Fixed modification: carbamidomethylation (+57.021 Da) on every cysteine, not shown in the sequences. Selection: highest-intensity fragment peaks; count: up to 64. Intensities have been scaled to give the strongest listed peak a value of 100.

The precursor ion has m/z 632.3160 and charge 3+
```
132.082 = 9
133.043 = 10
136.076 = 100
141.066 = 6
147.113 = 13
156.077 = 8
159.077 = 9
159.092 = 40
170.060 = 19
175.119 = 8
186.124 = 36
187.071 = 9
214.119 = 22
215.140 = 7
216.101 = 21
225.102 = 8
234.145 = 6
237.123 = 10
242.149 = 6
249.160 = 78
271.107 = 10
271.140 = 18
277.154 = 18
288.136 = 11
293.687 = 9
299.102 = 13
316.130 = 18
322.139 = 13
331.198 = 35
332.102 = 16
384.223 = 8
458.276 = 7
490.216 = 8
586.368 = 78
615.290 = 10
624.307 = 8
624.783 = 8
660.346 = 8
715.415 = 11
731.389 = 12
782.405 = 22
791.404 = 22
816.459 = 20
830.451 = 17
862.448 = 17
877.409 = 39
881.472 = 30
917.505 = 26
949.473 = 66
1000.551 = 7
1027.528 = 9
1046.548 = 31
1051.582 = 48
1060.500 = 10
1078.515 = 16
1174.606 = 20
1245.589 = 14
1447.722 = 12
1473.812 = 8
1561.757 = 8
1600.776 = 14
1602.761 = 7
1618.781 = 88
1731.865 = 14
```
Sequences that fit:
* YLGNCLQETTEPSVRK	confident, 99%
PTMs: only the fixed ones
Formula: C80H131N23O28S
Cleavages seen: 11 of 15
Protein: Uncharacterized protein (NEMVEDRAFT_v1g247512, A7SUN8)
Observed mass: 1893.926 Da
Residues whose order the peaks leave open: C5-L6, P12-R15
Fragment matches: 133.043 imm(C(cam)) | 136.076 imm(Y) | 147.113 y1 | 242.149 int(LQ) | 249.160 a2 | 277.154 b2 | 293.687 y5(2+) | 332.102 int(GNC) | 586.368 y5 | 715.415 y6 | 816.459 y7 | 917.505 y8 | 1046.548 y9 | 1174.606 y10 | 1447.722 y12 | 1561.757 y13 | 1600.776 y14-H2O | 1618.781 y14 | 1731.865 y15

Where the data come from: The sample under study is from Nematostella vectensis. Digest: trypsin. Run on Q Exactive. The software merged each recognised isotope cluster into one peak at charge 1.